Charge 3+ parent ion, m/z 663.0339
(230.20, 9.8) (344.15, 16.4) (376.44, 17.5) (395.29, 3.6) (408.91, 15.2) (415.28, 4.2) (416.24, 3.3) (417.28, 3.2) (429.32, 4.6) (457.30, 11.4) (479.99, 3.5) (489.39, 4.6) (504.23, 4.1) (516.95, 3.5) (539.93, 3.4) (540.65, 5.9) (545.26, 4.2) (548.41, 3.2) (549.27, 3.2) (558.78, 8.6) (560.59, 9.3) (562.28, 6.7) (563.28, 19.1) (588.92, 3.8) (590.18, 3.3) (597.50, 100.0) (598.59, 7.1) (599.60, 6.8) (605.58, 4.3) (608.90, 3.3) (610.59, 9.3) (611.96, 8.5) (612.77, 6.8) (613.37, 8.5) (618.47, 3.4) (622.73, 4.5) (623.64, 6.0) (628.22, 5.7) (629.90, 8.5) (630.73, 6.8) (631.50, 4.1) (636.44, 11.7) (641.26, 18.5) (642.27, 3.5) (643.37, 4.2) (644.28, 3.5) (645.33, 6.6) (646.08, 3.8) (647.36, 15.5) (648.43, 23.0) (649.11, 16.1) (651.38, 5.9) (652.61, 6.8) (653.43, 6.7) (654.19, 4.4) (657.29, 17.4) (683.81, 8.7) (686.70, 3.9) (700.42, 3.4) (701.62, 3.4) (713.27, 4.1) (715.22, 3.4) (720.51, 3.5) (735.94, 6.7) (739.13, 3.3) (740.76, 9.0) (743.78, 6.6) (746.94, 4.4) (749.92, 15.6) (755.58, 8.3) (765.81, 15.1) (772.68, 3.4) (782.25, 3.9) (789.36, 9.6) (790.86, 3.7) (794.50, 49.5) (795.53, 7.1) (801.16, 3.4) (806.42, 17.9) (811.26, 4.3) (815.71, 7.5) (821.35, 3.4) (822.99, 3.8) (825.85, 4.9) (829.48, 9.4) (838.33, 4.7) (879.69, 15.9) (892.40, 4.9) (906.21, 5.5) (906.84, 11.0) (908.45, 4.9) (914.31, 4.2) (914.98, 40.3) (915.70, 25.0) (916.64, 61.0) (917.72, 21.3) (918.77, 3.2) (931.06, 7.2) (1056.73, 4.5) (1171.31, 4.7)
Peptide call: (+229.16)-NITGSSPVADFSAIK(+229.16) plus a sodium ion in place of a proton (+21.982 Da), site not determined (confidence 90%)
Fragment annotation: 344.15 = b1, 429.32 = a2, 457.30 = b2, 489.39 = y2, 597.50 = b10(2+), 643.37 = y10(2+), 647.36 = y4, 657.29 = p-H2O(3+), 740.76 = b13-H2O(2+), 749.92 = b13(2+), 765.81 = y13(2+), 789.36 = b6, 794.50 = y5, 795.53 = y5 iso1, 806.42 = b14(2+)

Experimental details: Species listed for the study: Homo sapiens and Mus musculus. Sample details: material: sorted blood reticulocytes; method: TMT multiplexed, SPS-MS3 with FAIMS; fraction: BPRP fraction 11. Proteolytic enzyme: trypsin. Ions fragmented via CID. Fragment m/z values are accurate only to about 0.5.